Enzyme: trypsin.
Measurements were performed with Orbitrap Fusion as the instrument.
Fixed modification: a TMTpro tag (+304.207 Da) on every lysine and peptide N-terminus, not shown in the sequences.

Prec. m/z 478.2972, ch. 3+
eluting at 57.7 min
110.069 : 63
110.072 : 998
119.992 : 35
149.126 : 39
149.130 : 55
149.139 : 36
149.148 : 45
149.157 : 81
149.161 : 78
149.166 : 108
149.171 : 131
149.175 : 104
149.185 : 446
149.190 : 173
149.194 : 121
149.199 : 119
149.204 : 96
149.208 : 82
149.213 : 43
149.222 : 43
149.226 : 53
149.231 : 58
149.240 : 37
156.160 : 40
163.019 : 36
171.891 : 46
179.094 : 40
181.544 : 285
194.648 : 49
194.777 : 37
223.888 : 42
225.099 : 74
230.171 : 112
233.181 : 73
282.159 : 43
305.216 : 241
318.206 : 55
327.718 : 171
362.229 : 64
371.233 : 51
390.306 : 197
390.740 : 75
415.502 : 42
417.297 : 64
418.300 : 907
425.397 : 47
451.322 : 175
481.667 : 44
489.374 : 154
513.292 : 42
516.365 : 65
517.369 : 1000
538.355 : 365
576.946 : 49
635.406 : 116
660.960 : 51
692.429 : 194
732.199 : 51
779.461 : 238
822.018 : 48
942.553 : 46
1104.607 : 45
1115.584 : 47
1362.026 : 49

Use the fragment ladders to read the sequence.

A neutral mass of 1431.870 Da follows from the precursor at m/z 478.2972 with charge 3+.

Starting from water plus a proton (19.018), the y series reads from the C-terminus:
y1 451.322: +432.304 = K(+304.21)
y2 538.355: +87.033 = S
y3 635.406: +97.051 = P
y4 692.429: +57.023 = G
y5 779.461: +87.032 = S
Last y ion to MH+: 653.42 = a stretch of undetermined residues

b series | from N-terminus | start H+ (1.007):
b1 418.300: +417.293 = L/I with the terminal +304.21
b2 517.369: +99.069 = V

Given the precursor mass, the b ion at 517.369 and the y ion at 779.461 break bonds that are 137.05 apart: H

Calculated mass 1431.869 Da; matched peptide LVHSGPSK. The mass differences alone cannot distinguish L from I.

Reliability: very strong, 99%
Ions assigned: 517.369 [b2+] | 110.072 [imm(H)] | 418.300 [b1+] | 538.355 [y2+] | 305.216 [cleaved tag] | 779.461 [y5+] | 390.306 [a1+] | 692.429 [y4+] | 451.322 [y1+] | 327.718 [b3++] | 489.374 [a2+] | 635.406 [y3+] | 390.740 [b5-H2O++] | 225.099 [int. HS] | 362.229 [b4-H2O++] | 318.206 [y3++] | 371.233 [b4++]